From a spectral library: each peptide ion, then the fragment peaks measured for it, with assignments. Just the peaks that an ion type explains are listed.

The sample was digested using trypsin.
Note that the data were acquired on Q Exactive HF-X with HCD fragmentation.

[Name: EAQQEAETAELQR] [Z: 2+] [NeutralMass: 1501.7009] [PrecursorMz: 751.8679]
     mass         I       ion
=============================
  101.073      0.40     Imm-Q
  173.094      0.09       a2+
  175.121      0.21       y1+
  183.079      0.18   b2-H2O+
  200.106      0.15 internal AQ
  201.090      0.10       b2+
  240.101      0.26 internal QE-H2O
  257.128      0.19 internal QQ
  258.111      0.17 internal QE
  303.181      0.19       y2+
  311.139      0.53   b3-H2O+
  312.124      0.04   b3-NH3+
  328.166      0.14 internal AQQ
  329.149      0.23       b3+
  386.173      0.04 internal QQE
  416.267      0.26       y3+
  439.200      0.20   b4-H2O+
  440.185      0.12   b4-NH3+
  457.210      0.12       b4+
  458.197      0.03 internal QEAE
  545.311      0.27       y4+
  568.243      0.22   b5-H2O+
  578.792      0.11 y10-H2O++
  586.253      0.11       b5+
  616.349      0.31       y5+
  639.279      0.06   b6-H2O+
  640.271      0.03   b6-NH3+
  642.820      0.32 y11-H2O++
  657.292      0.04       b6+
  699.387      0.03   y6-H2O+
  717.398      0.62       y6+
  742.869      0.03 prec-H2O++
  828.431      0.05   y7-H2O+
  829.420      0.03   y7-NH3+
  846.442      0.56       y7+
  899.472      0.04   y8-H2O+
  917.480      1.00       y8+
 1028.515      0.09   y9-H2O+
 1046.525      0.65       y9+
 1156.573      0.05  y10-H2O+
 1157.559      0.14  y10-NH3+
 1174.586      0.43      y10+
$$$$
Match confidence: secure

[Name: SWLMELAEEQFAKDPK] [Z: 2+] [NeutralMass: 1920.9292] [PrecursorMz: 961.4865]
     mass         I       ion
=============================
  120.083      0.25     Imm-F
  129.104      0.18   y1-H2O+
  147.115      0.16       y1+
  226.158      0.11   y2-H2O+
  244.169      1.00       y2+
  246.127      0.17       a2+
  274.122      0.62       b2+
  374.178      0.10 internal LME
  387.208      0.35       b3+
  558.325      0.08       y5+
  629.277      0.08   b5-H2O+
  647.290      0.09       b5+
  705.392      0.07       y6+
  824.915      0.07     y14++
  942.439      0.07   b8-H2O+
 1091.549      0.14       y9+
 1162.587      0.25      y10+
 1275.665      0.16      y11+
 1404.726      0.12      y12+
 1535.764      0.10      y13+
 1678.797      0.22      b14+
$$$$
Match confidence: secure